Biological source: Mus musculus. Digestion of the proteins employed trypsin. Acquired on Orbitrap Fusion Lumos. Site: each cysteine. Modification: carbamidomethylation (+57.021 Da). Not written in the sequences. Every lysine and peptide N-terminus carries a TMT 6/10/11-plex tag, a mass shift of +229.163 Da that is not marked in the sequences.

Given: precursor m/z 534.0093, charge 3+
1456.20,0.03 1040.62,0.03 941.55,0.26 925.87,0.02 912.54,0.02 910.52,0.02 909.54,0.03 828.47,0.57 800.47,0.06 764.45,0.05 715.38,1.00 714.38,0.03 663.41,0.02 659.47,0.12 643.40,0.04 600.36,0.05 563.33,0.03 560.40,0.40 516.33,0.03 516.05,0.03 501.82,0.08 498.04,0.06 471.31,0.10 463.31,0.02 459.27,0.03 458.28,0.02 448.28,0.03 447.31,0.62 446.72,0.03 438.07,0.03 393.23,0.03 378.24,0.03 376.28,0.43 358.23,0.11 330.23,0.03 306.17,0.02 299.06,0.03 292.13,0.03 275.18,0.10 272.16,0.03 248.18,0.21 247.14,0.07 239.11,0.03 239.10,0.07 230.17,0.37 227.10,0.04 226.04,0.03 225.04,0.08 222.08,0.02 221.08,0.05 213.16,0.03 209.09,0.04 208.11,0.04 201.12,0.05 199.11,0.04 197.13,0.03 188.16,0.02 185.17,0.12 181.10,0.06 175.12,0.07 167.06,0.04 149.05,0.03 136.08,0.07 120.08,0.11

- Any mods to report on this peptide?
  None.

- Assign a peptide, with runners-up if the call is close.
  QLEDILVLAK, probability 0.99

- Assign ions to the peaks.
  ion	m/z
int(LV-CO)	185.17
int(LV)	213.16
cleaved tag	230.17
y4++	330.23
b1	358.23
y1	376.28
y2	447.31
b2	471.31
y3	560.40
b3	600.36
y4	659.47
b4	715.38
a5	800.47
b5	828.47
b6	941.55
b7	1040.62

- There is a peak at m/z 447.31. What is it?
  m/z: 447.31 | Ion: y2 | Description: the last 2 residues (AK), charge 1+

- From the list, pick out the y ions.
  y1, y2, y3 and y4.

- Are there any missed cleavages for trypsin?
  None present.

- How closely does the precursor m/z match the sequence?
  The expected m/z is 534.0077, making the error +3.0 ppm.